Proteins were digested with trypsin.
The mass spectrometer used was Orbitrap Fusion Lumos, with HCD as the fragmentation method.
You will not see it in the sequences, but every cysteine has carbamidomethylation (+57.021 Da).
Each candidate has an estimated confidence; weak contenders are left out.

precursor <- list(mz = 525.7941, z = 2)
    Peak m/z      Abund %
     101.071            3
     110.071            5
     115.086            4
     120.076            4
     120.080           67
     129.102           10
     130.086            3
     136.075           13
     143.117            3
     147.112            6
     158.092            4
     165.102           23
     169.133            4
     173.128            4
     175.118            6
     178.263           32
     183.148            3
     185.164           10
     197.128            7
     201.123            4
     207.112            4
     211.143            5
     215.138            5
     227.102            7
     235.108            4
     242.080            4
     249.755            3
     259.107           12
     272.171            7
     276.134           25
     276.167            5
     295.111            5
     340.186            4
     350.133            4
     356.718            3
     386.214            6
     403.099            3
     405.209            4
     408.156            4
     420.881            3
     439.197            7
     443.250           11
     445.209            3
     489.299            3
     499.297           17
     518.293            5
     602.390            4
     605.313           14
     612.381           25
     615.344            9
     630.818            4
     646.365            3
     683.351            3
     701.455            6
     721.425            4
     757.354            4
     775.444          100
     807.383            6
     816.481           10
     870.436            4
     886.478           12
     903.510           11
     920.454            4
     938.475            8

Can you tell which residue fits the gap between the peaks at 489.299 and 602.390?
They sit 113.091 apart, and that matches leucine or isoleucine (L/I) (residue mass 113.084).

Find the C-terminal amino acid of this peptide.
K, that is, lysine.

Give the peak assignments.
- y_1 +K, 147.112
- y_4 +QTI, 489.299
- y_5 +L, 602.390
- y_6 +V, 701.455
- y_7 +D, 816.481
- y_8 +S, 903.510
- b_2 +FS, 235.108
- b_3 +D, 350.133
- y_1-H2O, 129.102
- y_1-NH3, 130.086
- y_8-H2O²⁺, 443.250
- b_8-H2O, 886.478
- a_2, 207.112
- Q immonium, 101.071
- F immonium, 120.080

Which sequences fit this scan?
FSDVLQTIK
P(correct): 95%
Further peaks fit a co-eluting peptide: FQYLLNPR [z=2] - y_1 175.118, y_2 272.171, b_2 276.134, y_3 386.214, b_3 439.197, y_4 499.297, y_5 612.381, y_6 775.444